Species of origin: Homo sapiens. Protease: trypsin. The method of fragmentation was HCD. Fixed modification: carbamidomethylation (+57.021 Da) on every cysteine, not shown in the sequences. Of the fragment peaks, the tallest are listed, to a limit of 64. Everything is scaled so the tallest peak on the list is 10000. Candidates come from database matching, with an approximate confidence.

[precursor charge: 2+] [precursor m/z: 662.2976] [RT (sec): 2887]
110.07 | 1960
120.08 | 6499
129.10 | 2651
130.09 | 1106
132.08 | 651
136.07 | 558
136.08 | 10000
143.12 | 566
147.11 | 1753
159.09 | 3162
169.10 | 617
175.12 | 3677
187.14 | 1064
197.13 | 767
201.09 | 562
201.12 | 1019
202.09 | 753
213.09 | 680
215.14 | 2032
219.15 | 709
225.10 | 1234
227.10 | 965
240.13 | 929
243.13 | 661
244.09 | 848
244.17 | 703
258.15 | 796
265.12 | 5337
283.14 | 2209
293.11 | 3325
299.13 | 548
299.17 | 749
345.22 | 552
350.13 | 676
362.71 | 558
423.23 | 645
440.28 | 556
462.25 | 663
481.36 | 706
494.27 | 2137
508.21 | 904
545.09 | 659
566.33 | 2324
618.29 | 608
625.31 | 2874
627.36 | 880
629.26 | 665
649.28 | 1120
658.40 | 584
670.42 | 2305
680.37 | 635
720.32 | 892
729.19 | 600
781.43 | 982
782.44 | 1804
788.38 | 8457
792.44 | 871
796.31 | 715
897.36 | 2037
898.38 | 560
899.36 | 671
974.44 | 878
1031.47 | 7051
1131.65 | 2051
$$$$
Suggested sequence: YEGWYMAFTR
Assignment confidence: 0.99
PTMs: none | Calculated monoisotopic mass: 1322.5754 Da | Precursor mass error: +4.0 ppm | Matched intensity: 51% | Bonds covered: 7 of 9 | Protein match: Fibroblast growth factor 8 (FGF8, P55075) | Taxon: Homo sapiens | Measured neutral mass: 1322.581 Da | Order not shown by the fragments: Y1-E2, F8-T9
Fragment assignments: 136.08 Imm-Y; 788.38 y6; 1031.47 y8; 120.08 Imm-F; 265.12 a2; 175.12 y1; 293.11 b2; 159.09 Imm-W; 625.31 y5; 494.27 y4; 974.44 y7; 350.13 b3; 423.23 y3